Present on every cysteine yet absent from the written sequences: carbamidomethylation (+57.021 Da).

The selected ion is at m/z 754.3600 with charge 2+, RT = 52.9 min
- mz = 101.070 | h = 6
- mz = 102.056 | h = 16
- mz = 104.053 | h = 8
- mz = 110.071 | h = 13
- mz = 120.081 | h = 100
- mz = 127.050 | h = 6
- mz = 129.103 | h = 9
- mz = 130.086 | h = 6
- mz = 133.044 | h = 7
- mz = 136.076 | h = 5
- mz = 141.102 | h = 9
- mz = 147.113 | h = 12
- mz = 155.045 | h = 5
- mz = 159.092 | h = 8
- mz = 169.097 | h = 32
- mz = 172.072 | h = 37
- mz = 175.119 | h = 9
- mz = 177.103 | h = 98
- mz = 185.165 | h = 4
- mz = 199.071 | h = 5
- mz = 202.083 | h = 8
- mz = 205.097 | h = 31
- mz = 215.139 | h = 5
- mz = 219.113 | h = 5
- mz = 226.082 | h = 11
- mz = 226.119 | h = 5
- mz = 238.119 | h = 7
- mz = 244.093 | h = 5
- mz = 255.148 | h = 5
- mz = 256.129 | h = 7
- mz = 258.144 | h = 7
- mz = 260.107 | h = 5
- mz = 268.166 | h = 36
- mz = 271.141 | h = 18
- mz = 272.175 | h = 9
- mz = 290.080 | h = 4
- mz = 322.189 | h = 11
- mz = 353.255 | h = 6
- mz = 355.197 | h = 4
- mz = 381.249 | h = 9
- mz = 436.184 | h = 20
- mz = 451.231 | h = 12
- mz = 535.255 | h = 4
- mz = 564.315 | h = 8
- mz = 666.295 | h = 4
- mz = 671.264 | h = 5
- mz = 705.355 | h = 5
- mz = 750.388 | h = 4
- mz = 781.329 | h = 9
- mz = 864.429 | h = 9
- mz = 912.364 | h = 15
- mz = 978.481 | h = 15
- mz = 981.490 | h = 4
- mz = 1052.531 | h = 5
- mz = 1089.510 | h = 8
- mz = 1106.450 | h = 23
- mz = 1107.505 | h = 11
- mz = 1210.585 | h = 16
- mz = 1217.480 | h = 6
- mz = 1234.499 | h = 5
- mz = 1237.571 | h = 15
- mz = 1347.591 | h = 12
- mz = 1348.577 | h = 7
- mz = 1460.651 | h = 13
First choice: GNVMQNNWIEFR (prob. 99%)
Modified residues: none; Bond coverage: 9 of 11; Protein match: Outer membrane protein assembly factor BamA (TPE_0344, S5ZS06)
Explained peaks: 101.070 immonium Q, 102.056 immonium E, 104.053 immonium M, 120.081 immonium F, 155.045 b2-NH3, 159.092 immonium W, 172.072 b2, 175.119 y1, 271.141 b3, 322.189 y2, 451.231 y3, 564.315 y4, 750.388 y5, 864.429 y6, 978.481 y7, 1089.510 y8-NH3, 1237.571 y9
Another precursor seems to contribute: GFENSPAVILQGHMDMVCEK (3+, m/z 754.68): 147.113 y1, 205.097 b2, 436.184 y3, 535.255 y4, 666.295 y5, 912.364 y7, 1106.450 y9, 1234.499 y10, 1347.591 y11

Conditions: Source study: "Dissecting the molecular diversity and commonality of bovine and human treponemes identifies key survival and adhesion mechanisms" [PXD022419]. The sample: organism: Treponema pedis; material: cell pellet. Protease for the digest: trypsin. The peptides were measured on Q Exactive.